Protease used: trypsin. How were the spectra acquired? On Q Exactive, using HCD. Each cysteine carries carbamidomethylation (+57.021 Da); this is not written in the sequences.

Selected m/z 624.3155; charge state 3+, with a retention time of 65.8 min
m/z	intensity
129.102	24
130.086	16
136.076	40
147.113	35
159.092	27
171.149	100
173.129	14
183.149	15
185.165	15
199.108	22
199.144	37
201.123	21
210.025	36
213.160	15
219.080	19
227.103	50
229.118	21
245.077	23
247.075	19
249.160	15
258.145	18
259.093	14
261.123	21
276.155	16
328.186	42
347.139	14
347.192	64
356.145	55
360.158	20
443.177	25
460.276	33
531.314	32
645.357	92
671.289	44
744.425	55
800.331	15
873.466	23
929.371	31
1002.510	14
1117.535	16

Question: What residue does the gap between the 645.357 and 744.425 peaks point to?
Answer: Measured gap 99.068 versus residue mass 99.068: a match to valine (V).

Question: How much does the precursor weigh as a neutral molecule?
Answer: Take the m/z, subtract 1.00728, multiply what remains by 3, and you get 1869.925 Da.

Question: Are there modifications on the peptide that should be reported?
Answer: No.

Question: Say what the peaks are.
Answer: y1-H2O (129.102); y1-NH3 (130.086); y1 (147.113); a2 (171.149); SL-CO internal (173.129); PE-CO internal (199.108); b2 (199.144); SL internal (201.123); PE internal (227.103); LD internal (229.118); DE internal (245.077); y2-H2O (258.145); EE internal (259.093); y2 (276.155); y3 (347.192); PEE internal (356.145); PEES internal (443.177); y4 (460.276); y5 (531.314); y6 (645.357); PEESLD internal (671.289); y7 (744.425); y8 (873.466); y9 (1002.510); y10 (1117.535)

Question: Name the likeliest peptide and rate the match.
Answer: VVPEESLDEEVNAIAEK - high, 99%